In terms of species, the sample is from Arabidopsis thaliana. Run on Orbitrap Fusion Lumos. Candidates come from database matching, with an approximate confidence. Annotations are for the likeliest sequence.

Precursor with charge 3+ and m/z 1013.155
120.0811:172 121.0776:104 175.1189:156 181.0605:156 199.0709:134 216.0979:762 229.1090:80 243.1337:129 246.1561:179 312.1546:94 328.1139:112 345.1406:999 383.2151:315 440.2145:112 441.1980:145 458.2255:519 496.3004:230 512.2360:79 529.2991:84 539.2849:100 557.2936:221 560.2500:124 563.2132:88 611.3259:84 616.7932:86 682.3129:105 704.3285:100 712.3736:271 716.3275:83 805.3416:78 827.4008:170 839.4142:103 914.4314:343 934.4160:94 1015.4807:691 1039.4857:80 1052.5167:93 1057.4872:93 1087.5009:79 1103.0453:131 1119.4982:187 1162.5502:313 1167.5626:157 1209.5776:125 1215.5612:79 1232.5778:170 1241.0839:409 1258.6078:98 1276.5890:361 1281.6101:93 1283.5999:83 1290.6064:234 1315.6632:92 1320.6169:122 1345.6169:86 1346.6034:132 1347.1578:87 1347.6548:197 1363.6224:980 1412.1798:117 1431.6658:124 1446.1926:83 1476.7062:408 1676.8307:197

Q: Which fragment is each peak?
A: 175.12 -> y1 | 246.16 -> y2 | 383.22 -> y3 | 496.30 -> y4 | 611.33 -> y5 | 712.37 -> y6 | 827.40 -> y7 | 914.43 -> y8 | 1015.48 -> y9 | 1162.55 -> y10 | 1276.59 -> y11 | 1363.62 -> y12 | 682.31 -> y12(2+) | 1476.71 -> y13 | 1676.83 -> y15 | 1052.52 -> y19(2+) | 1103.05 -> y20(2+) | 1167.56 -> y21(2+) | 1241.08 -> y22(2+) | 1290.61 -> y23(2+) | 1347.16 -> y24(2+) | 216.10 -> b2 | 345.14 -> b3 | 458.23 -> b4 | 557.29 -> b5 | 704.33 -> b6 | 934.42 -> b8 | 1119.50 -> b10 | 1232.58 -> b11 | 1345.62 -> y12-H2O | 1346.60 -> y12-NH3 | 1258.61 -> y23-CH4SO(2+) | 1281.61 -> y23-H2O(2+) | 199.07 -> b2-NH3 | 328.11 -> b3-NH3 | 440.21 -> b4-H2O | 441.20 -> b4-NH3 | 539.28 -> b5-H2O | 1215.56 -> b11-NH3 | 529.30 -> a5 | 243.13 -> internal EL | 120.08 -> imm. F | 1347.65 -> y24(2+) iso1

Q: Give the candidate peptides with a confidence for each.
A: SQELVM(+15.99)ETNALESLLSNFTSDTDIHAR
Estimated confidence: very strong
Competing matches: none in contention

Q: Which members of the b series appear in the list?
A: b2, b3, b4, b5, b6, b8, b10 and b11.

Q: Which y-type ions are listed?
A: y1, y2, y3, y4, y5, y6, y7, y8, y9, y10, y11, y12, y13, y15, y19, y20, y21, y22, y23 and y24.

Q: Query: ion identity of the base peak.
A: The signal at m/z 345.1406 is annotated b3: the first 3 residues (SQE), charge 1+.